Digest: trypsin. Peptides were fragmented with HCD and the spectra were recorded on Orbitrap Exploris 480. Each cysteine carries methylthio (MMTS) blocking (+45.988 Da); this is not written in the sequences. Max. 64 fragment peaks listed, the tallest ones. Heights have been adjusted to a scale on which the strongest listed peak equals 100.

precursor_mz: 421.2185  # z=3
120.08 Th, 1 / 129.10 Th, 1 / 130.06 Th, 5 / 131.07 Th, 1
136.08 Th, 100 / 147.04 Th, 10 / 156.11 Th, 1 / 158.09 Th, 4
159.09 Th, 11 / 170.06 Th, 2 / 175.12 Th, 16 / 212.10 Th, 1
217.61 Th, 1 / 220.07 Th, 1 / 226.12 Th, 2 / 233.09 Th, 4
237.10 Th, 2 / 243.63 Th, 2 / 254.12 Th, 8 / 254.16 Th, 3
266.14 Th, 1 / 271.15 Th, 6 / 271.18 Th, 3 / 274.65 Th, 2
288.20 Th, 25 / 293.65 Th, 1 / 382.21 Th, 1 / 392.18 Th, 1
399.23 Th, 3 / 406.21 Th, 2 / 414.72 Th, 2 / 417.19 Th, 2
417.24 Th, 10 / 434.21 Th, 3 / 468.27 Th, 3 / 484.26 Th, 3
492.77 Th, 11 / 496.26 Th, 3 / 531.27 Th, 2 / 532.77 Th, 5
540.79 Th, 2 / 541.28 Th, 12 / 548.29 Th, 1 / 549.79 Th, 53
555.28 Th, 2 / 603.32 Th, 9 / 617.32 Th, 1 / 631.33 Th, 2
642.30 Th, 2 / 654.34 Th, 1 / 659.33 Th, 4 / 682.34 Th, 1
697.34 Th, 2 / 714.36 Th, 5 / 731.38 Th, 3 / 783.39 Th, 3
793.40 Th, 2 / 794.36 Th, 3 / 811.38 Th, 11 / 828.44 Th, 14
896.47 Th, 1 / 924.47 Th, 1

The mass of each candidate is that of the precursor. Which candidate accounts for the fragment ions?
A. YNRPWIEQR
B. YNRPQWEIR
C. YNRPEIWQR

Answer: B

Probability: 99%
Peak labels:
  175.12 y1 +R
  288.20 y2 +I
  417.24 y3 +E
  603.32 y4 +W
  731.38 y5 +Q
  828.44 y6 +P
  414.72 y6^2+
  492.77 y7^2+ +R
  549.79 y8^2+ +N
  434.21 b3 +YNR
  217.61 b3^2+
  531.27 b4 +P
  266.14 b4^2+
  659.33 b5 +Q
  158.09 y1-NH3
  271.18 y2-NH3
  399.23 y3-H2O
  293.65 y4-NH3^2+
  714.36 y5-NH3
  406.21 y6-NH3^2+
  484.26 y7-NH3^2+
  540.79 y8-H2O^2+
  541.28 y8-NH3^2+
  417.19 b3-NH3
  642.30 b5-NH3
  631.33 a5
  226.12 internal PQ
  254.16 internal RP
  271.15 internal NR
  496.26 internal NRPQ
  136.08 imm. Y
  159.09 imm. W